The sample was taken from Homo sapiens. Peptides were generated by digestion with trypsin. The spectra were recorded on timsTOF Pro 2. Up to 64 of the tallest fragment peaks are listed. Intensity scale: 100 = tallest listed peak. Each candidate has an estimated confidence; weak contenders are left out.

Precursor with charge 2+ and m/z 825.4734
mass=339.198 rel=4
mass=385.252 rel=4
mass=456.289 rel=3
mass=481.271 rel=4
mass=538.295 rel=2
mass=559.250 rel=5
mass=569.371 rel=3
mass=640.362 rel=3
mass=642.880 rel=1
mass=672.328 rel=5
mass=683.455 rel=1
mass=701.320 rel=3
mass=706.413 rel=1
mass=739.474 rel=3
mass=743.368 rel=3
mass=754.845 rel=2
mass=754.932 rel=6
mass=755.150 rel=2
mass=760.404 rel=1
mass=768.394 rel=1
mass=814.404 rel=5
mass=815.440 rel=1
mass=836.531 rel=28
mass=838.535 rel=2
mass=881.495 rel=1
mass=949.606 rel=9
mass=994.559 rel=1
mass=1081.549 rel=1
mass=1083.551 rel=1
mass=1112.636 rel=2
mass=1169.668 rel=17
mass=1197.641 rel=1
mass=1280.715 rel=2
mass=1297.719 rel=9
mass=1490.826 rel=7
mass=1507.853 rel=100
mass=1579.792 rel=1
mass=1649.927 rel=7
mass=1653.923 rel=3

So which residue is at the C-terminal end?
R, that is, arginine.

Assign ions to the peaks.
385.252  y3 +PLR
456.289  y4 +A
569.371  y5 +L
739.474  y7 +GL
836.531  y8 +P
949.606  y9 +L
1112.636  y10 +M[+31.9898]
1169.668  y11 +G
1297.719  y12 +Q
1507.853  y14 +PL
481.271  b5
538.295  b6 +G
701.320  b7 +M[+31.9898]
814.404  b8 +L
1081.549  b11 +PGL
1490.826  y14-NH3
1649.927  prec
339.198  int(PLQ)
559.250  int(PLQGM[+31.9898])
672.328  int(PLQGM[+31.9898]L)

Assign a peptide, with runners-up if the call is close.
{"AAPLQGM[+31.9898]LPGLLAPLR": "highly likely, 90%"}

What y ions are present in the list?
y3, y4, y5, y7, y8, y9, y10, y11, y12 and y14.

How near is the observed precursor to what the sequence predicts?
Calculated m/z: 825.4740; error: -0.7 ppm.